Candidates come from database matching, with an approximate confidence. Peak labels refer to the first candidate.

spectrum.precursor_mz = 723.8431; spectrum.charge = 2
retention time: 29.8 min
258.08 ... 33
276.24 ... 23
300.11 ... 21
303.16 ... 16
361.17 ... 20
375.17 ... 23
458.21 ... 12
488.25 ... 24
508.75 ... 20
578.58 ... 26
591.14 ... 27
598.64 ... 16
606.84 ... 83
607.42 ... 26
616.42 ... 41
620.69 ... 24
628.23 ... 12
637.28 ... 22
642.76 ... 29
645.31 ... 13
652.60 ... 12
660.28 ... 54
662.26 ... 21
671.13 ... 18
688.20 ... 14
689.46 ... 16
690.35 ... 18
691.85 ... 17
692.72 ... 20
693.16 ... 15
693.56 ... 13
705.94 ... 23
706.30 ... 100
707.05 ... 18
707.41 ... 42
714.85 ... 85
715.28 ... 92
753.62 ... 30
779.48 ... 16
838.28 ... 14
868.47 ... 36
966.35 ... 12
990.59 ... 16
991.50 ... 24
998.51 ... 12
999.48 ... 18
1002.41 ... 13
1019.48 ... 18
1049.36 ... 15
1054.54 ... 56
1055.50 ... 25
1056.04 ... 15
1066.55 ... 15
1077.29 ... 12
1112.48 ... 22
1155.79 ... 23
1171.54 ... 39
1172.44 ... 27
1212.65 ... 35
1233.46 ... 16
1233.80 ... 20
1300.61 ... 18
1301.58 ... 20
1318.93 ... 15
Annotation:
ion	m/z
y2	276.24
b4-H2O or y3	375.17
y4	488.25
y10^2	578.58
y11^2	606.84
y5	616.42
parent-H2O^2	715.28
y7	868.47
y9	1054.54
b11	1171.54
b11 iso1	1172.44
y11	1212.65
b12	1300.61
Best hit: YAGTGEDHQLVEK
How sure: 0.99
Elemental formula: C62H95N17O23 | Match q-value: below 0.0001 | Protein match: Uncharacterized protein (AB1Y20_002159, A0AB34JAX2) | Position in protein: 179-191 | Precursor neutral mass: 1445.672 Da | Stretches of unproven order: Y1-A2, G5-E6, D7-H8, L10-V11

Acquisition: The analysed material came from Prymnesium parvum. Sample details: strain: 12B1; material: lyophilized cell pellet; extract: tryptic peptides (urea/SDS lysate). Proteins were proteolysed with trypsin. Peptides were fragmented with CID and the spectra were recorded on Orbitrap Fusion. Low-resolution MS/MS; allow 0.5 m/z on fragment masses.